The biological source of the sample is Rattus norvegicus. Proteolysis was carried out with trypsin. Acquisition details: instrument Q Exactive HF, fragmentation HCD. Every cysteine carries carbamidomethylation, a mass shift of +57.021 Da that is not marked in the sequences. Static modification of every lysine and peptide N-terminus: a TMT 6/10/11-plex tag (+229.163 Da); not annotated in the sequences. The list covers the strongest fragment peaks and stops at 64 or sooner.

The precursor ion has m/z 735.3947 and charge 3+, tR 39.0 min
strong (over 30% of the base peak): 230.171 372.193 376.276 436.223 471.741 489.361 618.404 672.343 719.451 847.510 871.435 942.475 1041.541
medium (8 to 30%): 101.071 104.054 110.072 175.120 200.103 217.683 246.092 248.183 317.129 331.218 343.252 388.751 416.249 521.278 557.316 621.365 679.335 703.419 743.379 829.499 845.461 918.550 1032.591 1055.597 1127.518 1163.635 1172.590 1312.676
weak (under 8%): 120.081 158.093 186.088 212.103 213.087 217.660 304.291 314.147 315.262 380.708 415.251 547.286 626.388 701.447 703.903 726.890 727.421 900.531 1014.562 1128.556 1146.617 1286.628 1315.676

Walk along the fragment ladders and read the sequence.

A precursor at m/z 735.3947 with charge 3+ means a neutral mass of 2203.162 Da.

y series, C-terminal end first, starting from the mass of water plus a proton (19.018):
y1 376.276: +357.258 = K(+229.16)
y2 489.361: +113.085 = L/I
y3 618.404: +129.043 = E
y4 719.451: +101.047 = T
y5 847.510: +128.059 = Q
y6 918.550: +71.040 = A
y7 1032.591: +114.041 = N
y8 1163.635: +131.044 = M
Intact peptide (MH+) less the final y ion: 1040.53 = a gap (residues unknown)

b ladder, read from the N-terminal end, beginning with a proton (1.007):
b1 331.218: +330.211 = T with the terminal +229.16
b3 557.316: +226.098 = a gap that may be E + P (this step gives no order)
b4 672.343: +115.027 = D
b5 743.379: +71.036 = A
b6 871.435: +128.056 = Q
b7 942.475: +71.040 = A
b8 1041.541: +99.066 = V
b9 1172.590: +131.049 = M
b10 1286.628: +114.038 = N

From these steps alone: T[226.098]DAQAVMNAQTELK. Read L as L or I.

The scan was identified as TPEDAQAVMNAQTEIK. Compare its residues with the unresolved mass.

226.098: PE, 226.095 by calculation
Calculated mass 2203.156 Da; observed 2203.162 Da.

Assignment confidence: 0.99
Fragment ions: [(376.276, "y1"), (942.475, "b7"), (719.451, "y4"), (672.343, "b4"), (489.361, "y2"), (1041.541, "b8"), (230.171, "tag ion"), (618.404, "y3"), (871.435, "b6"), (847.510, "y5"), (743.379, "b5"), (1032.591, "y7"), (918.550, "y6"), (200.103, "int AQ"), (104.054, "immonium M"), (101.071, "immonium Q"), (331.218, "b1"), (1163.635, "y8"), (1172.590, "b9"), (829.499, "y5-H2O"), (246.092, "int MN"), (317.129, "int MNA"), (557.316, "b3"), (314.147, "int NAQ"), (900.531, "y6-H2O"), (186.088, "int NA"), (415.251, "y5-H2O(2+)"), (701.447, "y4-H2O"), (158.093, "int NA-CO"), (1286.628, "b10")]